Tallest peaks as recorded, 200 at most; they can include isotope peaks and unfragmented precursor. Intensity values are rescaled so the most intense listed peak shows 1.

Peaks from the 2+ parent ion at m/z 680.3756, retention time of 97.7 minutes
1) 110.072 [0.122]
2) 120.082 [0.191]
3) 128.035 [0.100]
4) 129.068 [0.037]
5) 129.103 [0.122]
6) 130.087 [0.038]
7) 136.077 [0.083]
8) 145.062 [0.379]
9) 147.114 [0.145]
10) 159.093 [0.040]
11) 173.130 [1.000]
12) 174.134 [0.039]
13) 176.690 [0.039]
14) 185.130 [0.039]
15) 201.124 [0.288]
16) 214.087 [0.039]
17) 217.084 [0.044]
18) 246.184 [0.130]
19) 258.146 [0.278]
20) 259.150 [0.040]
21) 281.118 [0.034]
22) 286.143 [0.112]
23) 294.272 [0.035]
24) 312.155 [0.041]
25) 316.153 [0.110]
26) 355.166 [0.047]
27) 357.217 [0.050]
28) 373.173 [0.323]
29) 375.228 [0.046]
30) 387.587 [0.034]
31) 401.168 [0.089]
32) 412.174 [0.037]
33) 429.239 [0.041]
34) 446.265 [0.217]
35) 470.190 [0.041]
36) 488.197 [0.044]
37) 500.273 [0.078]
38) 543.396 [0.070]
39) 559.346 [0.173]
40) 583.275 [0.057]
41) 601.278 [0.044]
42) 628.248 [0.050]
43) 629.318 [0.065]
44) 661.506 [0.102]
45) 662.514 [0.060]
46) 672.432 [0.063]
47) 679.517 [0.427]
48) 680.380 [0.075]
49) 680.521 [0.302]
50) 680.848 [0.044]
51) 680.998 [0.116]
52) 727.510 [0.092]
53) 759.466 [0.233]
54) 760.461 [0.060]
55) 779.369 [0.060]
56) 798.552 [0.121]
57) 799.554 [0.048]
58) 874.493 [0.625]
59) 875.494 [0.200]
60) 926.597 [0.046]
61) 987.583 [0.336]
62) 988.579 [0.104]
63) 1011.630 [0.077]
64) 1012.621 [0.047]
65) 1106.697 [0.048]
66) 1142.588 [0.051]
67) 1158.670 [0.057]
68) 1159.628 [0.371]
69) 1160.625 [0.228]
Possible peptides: {"SLD(+57.02)LDSIIAEVK": "high, 90%"}
Mods: carbamidomethylation on D3 | Molecular formula: C59H102N14O22 | Mass error: +5.4 ppm | Backbone bonds with an ion: 10 of 11 | Source protein: Keratin, type II cytoskeletal 1 (KRT1, P04264) | Taxon: Homo sapiens | Order not fixed by the main ion series: S1-L2
Assigned peaks: 147.114 -> y1 | 246.184 -> y2 | 375.228 -> y3 | 446.265 -> y4 | 559.346 -> y5 | 672.432 -> y6 | 759.466 -> y7 | 874.493 -> y8 | 987.583 -> y9 | 1159.628 -> y10 | 201.124 -> b2 | 373.173 -> b3 | 601.278 -> b5 | 129.103 -> y1-H2O | 130.087 -> y1-NH3 | 357.217 -> y3-H2O | 429.239 -> y4-NH3 | 1142.588 -> y10-NH3 | 355.166 -> b3-H2O | 583.275 -> b5-H2O | 173.130 -> a2 | 680.380 -> prec++ | 185.130 -> internal-IA | 258.146 -> internal-LD(+57.02)-CO | 286.143 -> internal-LD(+57.02) | 316.153 -> internal-LDS | 401.168 -> internal-D(+57.02)LD | 174.134 -> a2 iso1 | 259.150 -> internal-LD(+57.02)-CO iso1 | 875.494 -> y8 iso1 | 988.579 -> y9 iso1 | 1160.625 -> y10 iso1

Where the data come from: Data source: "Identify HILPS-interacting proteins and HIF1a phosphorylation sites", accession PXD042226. organism=Homo sapiens. Sample details: material: RNA pull-down eluate; treatment: bait: biotinylated antisense HILPS RNA (control). Proteolysis: trypsin. These are HCD spectra acquired on Q Exactive.